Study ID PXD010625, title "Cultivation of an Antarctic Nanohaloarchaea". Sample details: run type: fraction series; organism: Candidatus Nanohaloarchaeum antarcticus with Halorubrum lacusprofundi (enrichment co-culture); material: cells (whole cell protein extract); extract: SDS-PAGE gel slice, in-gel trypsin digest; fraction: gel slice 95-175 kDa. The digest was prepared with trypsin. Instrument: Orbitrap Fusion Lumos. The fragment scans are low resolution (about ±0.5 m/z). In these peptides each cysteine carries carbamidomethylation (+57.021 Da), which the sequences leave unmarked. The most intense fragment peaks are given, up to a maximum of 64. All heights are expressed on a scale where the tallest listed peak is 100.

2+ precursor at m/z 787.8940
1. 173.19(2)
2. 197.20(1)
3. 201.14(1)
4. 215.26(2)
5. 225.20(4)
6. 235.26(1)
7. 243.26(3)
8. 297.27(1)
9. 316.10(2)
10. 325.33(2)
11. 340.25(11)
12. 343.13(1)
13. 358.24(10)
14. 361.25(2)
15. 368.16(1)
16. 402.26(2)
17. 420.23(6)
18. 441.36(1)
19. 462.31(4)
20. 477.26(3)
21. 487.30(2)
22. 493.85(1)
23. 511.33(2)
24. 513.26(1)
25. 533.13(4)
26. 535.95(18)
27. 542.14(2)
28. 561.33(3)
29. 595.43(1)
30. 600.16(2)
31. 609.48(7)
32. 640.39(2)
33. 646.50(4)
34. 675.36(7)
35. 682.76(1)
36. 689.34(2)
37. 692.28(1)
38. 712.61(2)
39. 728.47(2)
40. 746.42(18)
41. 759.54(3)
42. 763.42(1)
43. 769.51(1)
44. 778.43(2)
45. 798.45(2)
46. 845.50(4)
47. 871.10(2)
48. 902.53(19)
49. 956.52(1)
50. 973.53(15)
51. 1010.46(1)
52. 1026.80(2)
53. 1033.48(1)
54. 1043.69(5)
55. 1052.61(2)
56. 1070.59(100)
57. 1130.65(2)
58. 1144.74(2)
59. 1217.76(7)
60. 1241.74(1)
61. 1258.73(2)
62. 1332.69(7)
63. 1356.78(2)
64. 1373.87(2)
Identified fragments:
ion	m/z
y3	361.25
y4	462.31
y5	561.33
y6	675.36
y7	746.42
y8	845.50
y9	902.53
y10	973.53
y11	1070.59
y11^2	535.95
y12	1217.76
y12^2	609.48
y13	1332.69
b2	243.26
b3	358.24
y7-18	728.47
y11-18	1052.61
b2-18	225.20
b3-18	340.25
a4	477.26
Potential peptides:
- ELDFPAGVANVTEGR (firm)
Mods: none
Elemental formula: C68H107N19O24
Precursor mass error: -0.1 ppm
Bond coverage: 11 of 14
Observed mass: 1573.773 Da